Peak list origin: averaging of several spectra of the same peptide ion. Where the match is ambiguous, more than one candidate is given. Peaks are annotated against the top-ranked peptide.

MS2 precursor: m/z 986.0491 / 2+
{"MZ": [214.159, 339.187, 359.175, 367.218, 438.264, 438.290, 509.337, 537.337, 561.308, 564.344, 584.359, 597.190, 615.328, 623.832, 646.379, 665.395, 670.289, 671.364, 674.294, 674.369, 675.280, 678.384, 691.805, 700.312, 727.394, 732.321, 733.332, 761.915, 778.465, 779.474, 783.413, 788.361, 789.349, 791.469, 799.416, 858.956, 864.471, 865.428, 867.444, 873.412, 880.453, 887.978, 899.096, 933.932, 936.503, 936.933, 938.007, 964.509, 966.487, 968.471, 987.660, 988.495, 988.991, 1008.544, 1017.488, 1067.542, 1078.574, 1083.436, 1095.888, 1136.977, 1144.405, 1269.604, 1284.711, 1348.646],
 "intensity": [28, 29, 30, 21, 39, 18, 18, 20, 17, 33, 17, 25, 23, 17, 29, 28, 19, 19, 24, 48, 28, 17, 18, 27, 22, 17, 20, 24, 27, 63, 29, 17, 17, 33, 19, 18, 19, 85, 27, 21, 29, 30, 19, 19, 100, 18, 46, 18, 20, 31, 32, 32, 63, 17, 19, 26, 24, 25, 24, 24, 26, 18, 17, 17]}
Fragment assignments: y(4) 564.344, y(5) +N 678.384, y(6) +L 791.469, y(9) +ASE 1078.574, y(16)++ 887.978, y(17)++ +P 936.503, b(6) 537.337, b(7) +Q 665.395, b(8) +L 778.465, a(6) 509.337
Candidate: VPGLGLQLDASELNLLYR - 0.99
Calculated mass: 1970.0837 Da; Bonds covered: 9 of 17; Order taken from the database: G3-L6, A10-E12, L15-R18

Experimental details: The analysed material came from Zea mays. Precursor fragmentation: CID.